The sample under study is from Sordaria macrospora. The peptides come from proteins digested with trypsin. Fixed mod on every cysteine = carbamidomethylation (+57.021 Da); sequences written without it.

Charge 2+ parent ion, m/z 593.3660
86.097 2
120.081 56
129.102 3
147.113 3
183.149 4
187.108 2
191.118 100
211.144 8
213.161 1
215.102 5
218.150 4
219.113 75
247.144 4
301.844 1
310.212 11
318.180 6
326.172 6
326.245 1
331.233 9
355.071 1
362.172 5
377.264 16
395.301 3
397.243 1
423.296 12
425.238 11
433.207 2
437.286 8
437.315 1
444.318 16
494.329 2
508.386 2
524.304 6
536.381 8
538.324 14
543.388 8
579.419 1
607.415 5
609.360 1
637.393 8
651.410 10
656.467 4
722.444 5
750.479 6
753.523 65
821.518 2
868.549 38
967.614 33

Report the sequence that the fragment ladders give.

A precursor at m/z 593.3660 with charge 2+ means a neutral mass of 1184.717 Da.

From the C-terminus, the y series, with water plus one proton (19.018) as its origin:
y1 147.113: +128.095 = K
y2 218.150: +71.037 = A
y3 331.233: +113.083 = L/I
y4 444.318: +113.085 = L/I
y5 543.388: +99.070 = V
y6 656.467: +113.079 = L/I
y7 753.523: +97.056 = P
y8 868.549: +115.026 = D
y9 967.614: +99.065 = V
From: last y ion; to: whole peptide (MH+); difference: 218.11 = perhaps A + F (order unknown)

Starting from a proton (1.007), the b series reads from the N-terminus:
b2 219.113: +218.106 = perhaps A + F (order unknown)
b3 318.180: +99.067 = V
b4 433.207: +115.027 = D

Result: [218.106]VDPLVLLAK, incomplete where a mass is shown. Each L may be isoleucine.

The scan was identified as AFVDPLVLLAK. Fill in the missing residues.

The gap of 218.106 is AF, calculated 218.106.
Its calculated mass is 1184.717 Da, and the precursor gives 1184.717.

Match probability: 99%
Fragment matches:
- y1 +K, 147.113
- y2 +A, 218.150
- y3 +L, 331.233
- y4 +L, 444.318
- y5 +V, 543.388
- y6 +L, 656.467
- y7 +P, 753.523
- y7²⁺, 377.264
- y8 +D, 868.549
- y9 +V, 967.614
- b2 +AF, 219.113
- b3 +V, 318.180
- b4 +D, 433.207
- y1-H2O, 129.102
- a2, 191.118
- int(PL-CO), 183.149
- int(VD-CO), 187.108
- int(PL), 211.144
- int(LV), 213.161
- int(VD), 215.102
- int(FV), 247.144
- int(PLV), 310.212
- int(DPL), 326.172
- int(LVL), 326.245
- int(FVD), 362.172
- int(PLVL), 423.296
- int(VDPL), 425.238
- int(PLVLL), 536.381
- int(PLVLLA), 607.415
- imm(L/I), 86.097
- imm(F), 120.081